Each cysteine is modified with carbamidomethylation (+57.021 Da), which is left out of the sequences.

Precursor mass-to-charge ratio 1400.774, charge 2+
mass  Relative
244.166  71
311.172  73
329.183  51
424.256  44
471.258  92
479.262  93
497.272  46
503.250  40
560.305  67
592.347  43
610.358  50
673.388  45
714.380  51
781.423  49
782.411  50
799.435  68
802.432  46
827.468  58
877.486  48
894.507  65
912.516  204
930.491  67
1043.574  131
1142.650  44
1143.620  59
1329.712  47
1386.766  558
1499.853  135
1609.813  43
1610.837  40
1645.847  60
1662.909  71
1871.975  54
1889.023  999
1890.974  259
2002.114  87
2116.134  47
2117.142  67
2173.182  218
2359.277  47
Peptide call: ALGSISVGNLPEYLPFVLQEITSQPK
Confidence: 99%
Not ruled out: none
Calculated monoisotopic mass: 2799.5058 Da; Bonds covered: 16 of 25; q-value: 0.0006; Protein match: Cullin-associated NEDD8-dissociated protein 1 (CAND1, Q86VP6); Protein's organism: Homo sapiens; Observed mass: 2799.533 Da
Marked peaks:
  244.17 y2
  311.17 b4-H2O
  329.18 b4
  424.26 b5-H2O
  503.25 LPEY internal
  560.31 y5
  610.36 b7-H2O
  673.39 y6
  714.38 PFVLQE internal
  781.42 b9-H2O
  782.41 b9-NH3
  799.44 b9
  802.43 y7
  894.51 b10-H2O
  912.52 b10
  930.49 y8
  1043.57 y9
  1142.65 y10
  1386.77 y12
  1499.85 y13
  1662.91 y14
  1871.98 y16-NH3
  1889.02 y16
  2002.11 y17
  2116.13 y18
  2117.14 y18 M+1
  2173.18 y19
  2359.28 y21

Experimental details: Sampled organism(s): Homo sapiens. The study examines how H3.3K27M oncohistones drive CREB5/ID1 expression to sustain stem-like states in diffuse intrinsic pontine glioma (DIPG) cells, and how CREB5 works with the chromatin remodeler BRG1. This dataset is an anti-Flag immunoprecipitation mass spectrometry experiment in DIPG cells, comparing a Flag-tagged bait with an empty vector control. Proteins were subjected to digestion with trypsin. Instrument: Q Exactive HF; fragmentation: HCD.